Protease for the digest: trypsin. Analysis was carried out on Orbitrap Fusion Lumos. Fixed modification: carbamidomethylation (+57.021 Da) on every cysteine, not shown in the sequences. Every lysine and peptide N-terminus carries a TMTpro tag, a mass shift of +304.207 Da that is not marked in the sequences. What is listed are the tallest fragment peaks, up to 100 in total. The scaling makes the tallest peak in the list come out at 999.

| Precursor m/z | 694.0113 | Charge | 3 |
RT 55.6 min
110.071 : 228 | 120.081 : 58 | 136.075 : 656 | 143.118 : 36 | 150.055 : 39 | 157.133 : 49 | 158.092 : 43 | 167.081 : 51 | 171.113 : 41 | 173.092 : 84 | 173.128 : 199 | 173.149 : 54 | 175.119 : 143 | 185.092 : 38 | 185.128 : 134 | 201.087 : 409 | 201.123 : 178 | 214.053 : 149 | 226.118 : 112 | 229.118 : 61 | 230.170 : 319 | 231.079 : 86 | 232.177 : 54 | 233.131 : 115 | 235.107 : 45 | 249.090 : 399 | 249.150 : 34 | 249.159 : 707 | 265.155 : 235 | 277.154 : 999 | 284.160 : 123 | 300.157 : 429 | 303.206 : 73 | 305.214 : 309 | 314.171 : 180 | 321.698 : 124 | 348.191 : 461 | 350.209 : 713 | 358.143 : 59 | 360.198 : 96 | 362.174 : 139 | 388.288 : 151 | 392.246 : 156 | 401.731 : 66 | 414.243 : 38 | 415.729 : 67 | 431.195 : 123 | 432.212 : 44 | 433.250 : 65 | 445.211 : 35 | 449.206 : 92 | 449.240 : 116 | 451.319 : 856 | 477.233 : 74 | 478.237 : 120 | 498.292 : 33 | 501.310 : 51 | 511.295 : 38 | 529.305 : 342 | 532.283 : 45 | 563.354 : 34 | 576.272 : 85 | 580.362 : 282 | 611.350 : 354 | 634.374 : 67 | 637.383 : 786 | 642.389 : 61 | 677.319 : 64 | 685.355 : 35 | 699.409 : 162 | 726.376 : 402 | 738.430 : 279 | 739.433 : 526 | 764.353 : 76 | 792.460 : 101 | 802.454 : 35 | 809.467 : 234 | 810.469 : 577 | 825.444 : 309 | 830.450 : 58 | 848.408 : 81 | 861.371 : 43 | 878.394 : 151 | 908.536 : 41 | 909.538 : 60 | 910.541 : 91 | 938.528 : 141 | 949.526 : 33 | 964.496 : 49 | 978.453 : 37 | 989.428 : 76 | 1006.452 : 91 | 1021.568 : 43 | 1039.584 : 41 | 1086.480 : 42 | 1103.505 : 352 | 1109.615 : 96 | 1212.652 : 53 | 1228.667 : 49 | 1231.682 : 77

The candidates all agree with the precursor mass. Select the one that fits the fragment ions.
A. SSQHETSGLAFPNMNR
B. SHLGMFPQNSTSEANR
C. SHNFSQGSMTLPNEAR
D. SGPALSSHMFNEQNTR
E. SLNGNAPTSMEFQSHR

SHLGMFPQNSTSEANR, choice B. Ion matches (b and y): 2 for A, 17 for B, 4 for C, 2 for D and 2 for E.

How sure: almost certain, 99%
Annotation:
imm H: 110.071
imm F: 120.081
y1-NH3: 158.092
y1: 175.119
b2(2+): 265.155
whole tag: 305.214
b3(2+): 321.698
b4(2+): 350.209
y3: 360.198
b1: 392.246
b5(2+): 415.729
a2: 501.310
b2-H2O: 511.295
b2: 529.305
y5: 576.272
b3: 642.389
y6: 677.319
b4: 699.409
y7: 764.353
a5: 802.454
b5: 830.450
y8-NH3: 861.371
y8: 878.394
y9-NH3: 989.428
y9: 1006.452
y10-NH3: 1086.480
y10: 1103.505